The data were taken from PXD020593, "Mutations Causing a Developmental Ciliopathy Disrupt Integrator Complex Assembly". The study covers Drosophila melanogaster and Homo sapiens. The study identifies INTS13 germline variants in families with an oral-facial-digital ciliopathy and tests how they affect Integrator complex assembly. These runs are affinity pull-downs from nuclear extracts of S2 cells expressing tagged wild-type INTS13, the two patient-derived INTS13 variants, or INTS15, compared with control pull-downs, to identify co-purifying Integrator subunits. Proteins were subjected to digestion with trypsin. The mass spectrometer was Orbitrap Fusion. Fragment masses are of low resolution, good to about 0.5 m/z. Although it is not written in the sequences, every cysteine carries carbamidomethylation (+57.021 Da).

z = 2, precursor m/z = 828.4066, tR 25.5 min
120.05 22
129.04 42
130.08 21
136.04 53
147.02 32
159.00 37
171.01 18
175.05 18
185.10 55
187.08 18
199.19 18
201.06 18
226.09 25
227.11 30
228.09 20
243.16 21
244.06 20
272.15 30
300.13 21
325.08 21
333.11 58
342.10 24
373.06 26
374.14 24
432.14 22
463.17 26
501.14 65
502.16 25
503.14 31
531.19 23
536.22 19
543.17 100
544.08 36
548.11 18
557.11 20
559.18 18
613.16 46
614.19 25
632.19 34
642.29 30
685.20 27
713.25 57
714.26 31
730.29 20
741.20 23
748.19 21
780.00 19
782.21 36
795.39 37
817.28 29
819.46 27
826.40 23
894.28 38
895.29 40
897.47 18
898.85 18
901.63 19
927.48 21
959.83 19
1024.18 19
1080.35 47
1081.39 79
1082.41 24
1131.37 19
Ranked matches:
#1 LGGGQYGEVYEAVWK [99%]
Modifications: none
Formula: C77H110N18O23
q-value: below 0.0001
Protein match: Tyrosine-protein kinase Abl (Abl, P00522)
Organism: Drosophila melanogaster
Residues the ladder does not order: L1-G2, G3-Y6, G7-E8
Peak annotations: 129.04 is y1-H2O, 136.04 is imm. Y, 147.02 is y1, 159.00 is imm. W, 171.01 is b2, 333.11 is y2, 432.14 is y3, 503.14 is y4, 548.11 is a6, 559.18 is b6-NH3, 632.19 is y5, 795.39 is y6, 819.46 is p-H2O 2+, 894.28 is y7, 1024.18 is b10, 1080.35 is y9